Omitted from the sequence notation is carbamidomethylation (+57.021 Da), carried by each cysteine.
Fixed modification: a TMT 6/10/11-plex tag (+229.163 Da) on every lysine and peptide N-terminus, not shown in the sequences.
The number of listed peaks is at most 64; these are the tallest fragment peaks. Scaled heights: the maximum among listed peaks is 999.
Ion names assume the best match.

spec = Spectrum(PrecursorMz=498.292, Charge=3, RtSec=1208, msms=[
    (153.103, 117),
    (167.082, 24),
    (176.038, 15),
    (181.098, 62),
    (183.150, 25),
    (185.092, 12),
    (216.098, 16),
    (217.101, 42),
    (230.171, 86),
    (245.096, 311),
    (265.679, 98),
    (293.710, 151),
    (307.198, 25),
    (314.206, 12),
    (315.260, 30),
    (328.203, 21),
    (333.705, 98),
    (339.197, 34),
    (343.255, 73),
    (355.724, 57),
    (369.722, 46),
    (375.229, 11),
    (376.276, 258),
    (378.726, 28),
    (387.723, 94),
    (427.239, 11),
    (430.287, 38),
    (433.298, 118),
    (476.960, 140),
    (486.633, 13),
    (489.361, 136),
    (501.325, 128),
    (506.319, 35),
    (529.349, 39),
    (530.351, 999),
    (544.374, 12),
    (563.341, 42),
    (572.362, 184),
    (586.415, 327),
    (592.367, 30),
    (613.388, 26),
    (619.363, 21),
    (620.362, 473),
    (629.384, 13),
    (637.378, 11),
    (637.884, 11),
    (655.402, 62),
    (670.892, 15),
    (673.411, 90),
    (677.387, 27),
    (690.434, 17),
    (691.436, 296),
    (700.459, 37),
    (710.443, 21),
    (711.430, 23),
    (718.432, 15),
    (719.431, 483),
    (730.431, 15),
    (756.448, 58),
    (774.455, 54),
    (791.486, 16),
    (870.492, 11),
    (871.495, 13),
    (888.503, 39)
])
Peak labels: y1 at 376.276; y2 at 433.298; y3 at 530.351; y3++ at 265.679; y4 at 677.387; y4++ at 339.197; y5++ at 387.723; b1 at 343.255; b2 at 506.319; b3 at 563.341; b4 at 620.362; b5 at 719.431; y4-CH4SO at 613.388; y4-CH4SO++ at 307.198; y5-CH4SO at 710.443; y5-CH4SO++ at 355.724; a1 at 315.260; a4 at 592.367; a5 at 691.436; parent-CH4SO+++ at 476.960; internal-PM[+15.9949]-CO at 217.101; internal-PM[+15.9949] at 245.096; cleaved tag at 230.171
Rank 1: IYGGVPM[+15.9949]PGK, probability 99%
Calculated monoisotopic mass: 1491.8525 Da
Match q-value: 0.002
Protein match: Fungal lipase-type domain-containing protein (CHLRE_09g390615v5, A0A2K3DE56)
Location: 283-292

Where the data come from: The analysed material came from Chlamydomonas reinhardtii. Conditions of this sample: material: extracellular vesicles from culture medium. Proteolysis was carried out with trypsin. Instrument: Orbitrap Fusion; fragmentation: HCD.